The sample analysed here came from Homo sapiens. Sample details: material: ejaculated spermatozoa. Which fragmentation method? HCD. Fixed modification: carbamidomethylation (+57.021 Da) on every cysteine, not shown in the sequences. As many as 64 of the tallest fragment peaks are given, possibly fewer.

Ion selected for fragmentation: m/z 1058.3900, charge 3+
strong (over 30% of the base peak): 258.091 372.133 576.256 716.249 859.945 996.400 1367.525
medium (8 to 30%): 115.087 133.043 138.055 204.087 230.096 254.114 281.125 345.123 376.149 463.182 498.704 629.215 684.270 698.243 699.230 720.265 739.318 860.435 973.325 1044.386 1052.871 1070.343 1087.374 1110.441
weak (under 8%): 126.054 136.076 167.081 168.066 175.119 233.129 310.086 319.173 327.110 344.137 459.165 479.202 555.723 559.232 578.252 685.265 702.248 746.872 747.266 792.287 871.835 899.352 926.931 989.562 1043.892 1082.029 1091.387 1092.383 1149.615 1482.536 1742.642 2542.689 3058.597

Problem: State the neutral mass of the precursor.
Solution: First m/z − 1.00728, then × 3: 3172.148 Da.

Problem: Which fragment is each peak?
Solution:
- 133.043: immonium C(cam)
- 136.076: immonium Y
- 175.119: y1
- 230.096: a2
- 258.091: b2
- 319.173: y3
- 327.110: internal PCS-H2O
- 344.137: a3
- 345.123: internal PCS
- 372.133: b3
- 376.149: internal PYD
- 459.165: internal NPCS
- 463.182: internal SPYD
- 479.202: y4
- 498.704: y8²⁺
- 555.723: y9²⁺
- 559.232: y5-NH3
- 576.256: y5
- 629.215: b5
- 684.270: y11²⁺
- 698.243: b6-H2O
- 699.230: b6-NH3
- 716.249: b6
- 720.265: internal PCSPYD
- 739.318: y6
- 871.835: y14²⁺
- 899.352: y7
- 973.325: b8
- 996.400: y8
- 1043.892: y17²⁺
- 1044.386: y17²⁺ M+1
- 1070.343: b9-NH3
- 1087.374: b9
- 1110.441: y9
- 1367.525: y11
- 1482.536: y12
- 1742.642: y14

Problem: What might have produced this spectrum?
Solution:
#1 PCNPCSPCNPCSPYDPCNPCYPCGSR [near certain, 99%]

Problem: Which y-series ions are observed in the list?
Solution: y1, y3, y4, y5, y6, y7, y8, y9, y11, y12, y14 and y17.

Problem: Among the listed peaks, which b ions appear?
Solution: b2, b3, b5, b6, b8 and b9.